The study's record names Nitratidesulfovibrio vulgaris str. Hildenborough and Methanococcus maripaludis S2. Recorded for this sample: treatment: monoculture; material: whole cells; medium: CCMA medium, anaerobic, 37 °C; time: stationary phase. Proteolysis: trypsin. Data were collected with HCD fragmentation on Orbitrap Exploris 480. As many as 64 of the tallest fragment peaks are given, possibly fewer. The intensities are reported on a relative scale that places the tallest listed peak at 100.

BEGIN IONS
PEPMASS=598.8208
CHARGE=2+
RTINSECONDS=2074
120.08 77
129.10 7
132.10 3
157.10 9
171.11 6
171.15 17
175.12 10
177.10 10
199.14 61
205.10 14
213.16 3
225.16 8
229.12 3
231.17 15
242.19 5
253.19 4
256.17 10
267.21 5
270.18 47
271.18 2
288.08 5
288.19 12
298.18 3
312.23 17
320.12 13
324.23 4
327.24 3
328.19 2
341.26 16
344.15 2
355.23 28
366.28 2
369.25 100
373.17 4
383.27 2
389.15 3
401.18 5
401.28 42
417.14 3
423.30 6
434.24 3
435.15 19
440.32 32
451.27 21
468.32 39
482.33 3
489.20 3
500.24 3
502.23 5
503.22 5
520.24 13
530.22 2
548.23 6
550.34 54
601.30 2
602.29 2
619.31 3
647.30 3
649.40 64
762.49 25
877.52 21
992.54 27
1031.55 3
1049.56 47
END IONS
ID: FGDDLVVYIR (firm, 99%)
PTMs: none | Formula: C56H85N13O16 | Error: +2.8 ppm | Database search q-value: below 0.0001 | From protein: Probable transcription termination protein NusA (nusA, Q6LXI5) | Location: 95-104 | Order taken from the database: Y8-I9
Ions assigned: imm(F) (120.08), int(VV-CO) (171.15), y1 (175.12), a2 (177.10), int(VV) (199.14), b2 (205.10), int(LV) (213.16), int(DL) (229.12), y2-NH3 (271.18), int(GDD) (288.08), int(LVV) (312.23), b3 (320.12), int(DLV) (328.19), int(DDL) (344.15), b4-H2O (417.14), y3-NH3 (434.24), b4 (435.15), y3 (451.27), a5 (520.24), b5-H2O (530.22), b5 (548.23), y4 (550.34), a6 (619.31), b6 (647.30), y5 (649.40), y6 (762.49), y7 (877.52), y8 (992.54), y9-H2O (1031.55), y9 (1049.56)